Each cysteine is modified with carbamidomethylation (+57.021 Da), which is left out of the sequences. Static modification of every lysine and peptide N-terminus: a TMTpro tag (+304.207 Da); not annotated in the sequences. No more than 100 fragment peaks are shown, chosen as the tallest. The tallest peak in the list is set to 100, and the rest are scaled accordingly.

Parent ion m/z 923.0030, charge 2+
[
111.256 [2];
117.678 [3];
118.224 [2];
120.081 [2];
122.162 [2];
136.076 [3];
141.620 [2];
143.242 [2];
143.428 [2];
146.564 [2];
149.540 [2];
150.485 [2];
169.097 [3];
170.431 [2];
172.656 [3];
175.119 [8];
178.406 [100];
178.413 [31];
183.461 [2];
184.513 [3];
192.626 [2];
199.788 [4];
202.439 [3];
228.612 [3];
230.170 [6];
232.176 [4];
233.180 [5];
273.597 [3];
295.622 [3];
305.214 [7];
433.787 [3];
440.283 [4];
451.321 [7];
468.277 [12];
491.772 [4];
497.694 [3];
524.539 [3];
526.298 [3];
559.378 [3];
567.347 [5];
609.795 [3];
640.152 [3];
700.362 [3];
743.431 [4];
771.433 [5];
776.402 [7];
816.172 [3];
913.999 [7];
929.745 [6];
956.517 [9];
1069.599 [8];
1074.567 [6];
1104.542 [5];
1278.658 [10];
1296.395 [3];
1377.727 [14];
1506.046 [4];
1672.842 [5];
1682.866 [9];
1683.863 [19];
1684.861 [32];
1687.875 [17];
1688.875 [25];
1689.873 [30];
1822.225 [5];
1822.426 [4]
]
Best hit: YVGFANLPNQVYR
How sure: very high
Elemental formula: C80[13C]7H130N20[15N]2O22
Error: +0.5 ppm
Bond coverage: 6 of 12
Source protein: Septin-7 (SEPTIN7, Q16181)
Position in protein: 30-42
Termini: one end was not made by the enzyme
Order taken from the database: G3-F4, A5-N6, P8-Y12
Identified fragments:
immonium F 120.081
immonium Y 136.076
y(1) 175.119
whole tag 305.214
a(1) 440.283
b(1) 468.277
b(2) 567.347
b(4) 771.433
y(6) 776.402
prec-H2O 2+ 913.999
b(6) 956.517
b(7) 1069.599
y(9) 1074.567
y(11) 1278.658
y(12) 1377.727

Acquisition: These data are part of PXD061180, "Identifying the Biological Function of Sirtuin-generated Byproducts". Sample source (organism): Homo sapiens. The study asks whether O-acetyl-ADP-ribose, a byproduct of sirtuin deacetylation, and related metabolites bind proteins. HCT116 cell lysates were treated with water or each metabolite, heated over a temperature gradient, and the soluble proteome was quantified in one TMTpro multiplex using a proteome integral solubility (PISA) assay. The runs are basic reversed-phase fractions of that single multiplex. Sample details: strain: HCT116; material: cell lysate; extract: soluble fraction after 48-58 °C heat gradient; multiplexed treatments: water control, O-acetyl-ADP-ribose, ADP-ribose, nicotinamide, NAD, AMP (1 mM each). The sample was digested using trypsin. Data were collected with HCD fragmentation on Orbitrap Fusion Lumos.